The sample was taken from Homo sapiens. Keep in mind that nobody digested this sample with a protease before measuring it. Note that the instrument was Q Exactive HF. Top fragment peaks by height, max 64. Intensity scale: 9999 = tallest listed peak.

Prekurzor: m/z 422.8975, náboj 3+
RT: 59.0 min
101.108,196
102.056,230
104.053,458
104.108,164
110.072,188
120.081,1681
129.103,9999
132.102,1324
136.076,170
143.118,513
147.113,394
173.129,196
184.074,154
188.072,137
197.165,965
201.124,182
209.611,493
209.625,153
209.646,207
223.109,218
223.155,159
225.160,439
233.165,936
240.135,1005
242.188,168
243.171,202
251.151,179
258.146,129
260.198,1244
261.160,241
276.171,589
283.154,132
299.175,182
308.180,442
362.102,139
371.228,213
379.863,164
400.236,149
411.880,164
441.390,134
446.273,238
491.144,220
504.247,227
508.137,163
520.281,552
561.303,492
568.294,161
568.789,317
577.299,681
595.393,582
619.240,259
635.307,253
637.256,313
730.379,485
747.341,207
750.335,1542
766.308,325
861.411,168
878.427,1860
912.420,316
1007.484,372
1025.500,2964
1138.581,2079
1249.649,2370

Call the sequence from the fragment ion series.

The precursor at m/z 422.8975, charge 3+, has a neutral mass of 1265.671 Da.

y ladder from the C-terminus, baseline water + proton = 19.018:
y1 132.102: +113.084 = L/I
y2 260.198: +128.096 = K
y4 520.281: +260.083 = maybe E + M; order not shown
y5 635.307: +115.026 = D
y6 750.335: +115.028 = D
y8 1025.500: +275.165 = maybe F + K; order not shown
y9 1138.581: +113.081 = L/I
Difference between MH+ and the last y ion: 128.10 = K

b ions in order from the N-terminus, measured from a proton (1.007):
b2 242.188: +241.181 = maybe K + L/I; order not shown
b? 1007.484: +765.296 = residues left unassigned
Spacing between the final b ion and MH+ minus water: 241.18 = maybe K + L/I; order not shown

Putting the steps together: KL[gap 275.165]DD[gap 260.083]KL. This is not a full sequence. I and L are not distinguished.

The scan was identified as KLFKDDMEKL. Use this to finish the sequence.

FK accounts for the 275.165 gap (calc. 275.163).
ME accounts for the 260.083 gap (calc. 260.083).
Total: 1265.669 Da calculated, 1265.671 Da from the precursor.

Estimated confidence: firm
Interpreted peaks: y1 (132.102), y2 (260.198), y4 (520.281), y5 (635.307), y6 (750.335), y8 (1025.500), y9 (1138.581), b2 (242.188), b8 (1007.484), b8 2+ (504.247), b9 2+ (568.294), y2-NH3 (243.171), y3-H2O (371.228), b2-NH3 (225.160), b5-NH3 2+ (308.180), b6-NH3 (730.379), b7-NH3 (861.411), a1 (101.108), internal LF-CO (233.165), internal EK-H2O (240.135), internal EK (258.146), internal LF (261.160), internal FK (276.171), internal DDM (362.102), internal DDME (491.144), Imm-E (102.056), Imm-M (104.053), Imm-F (120.081)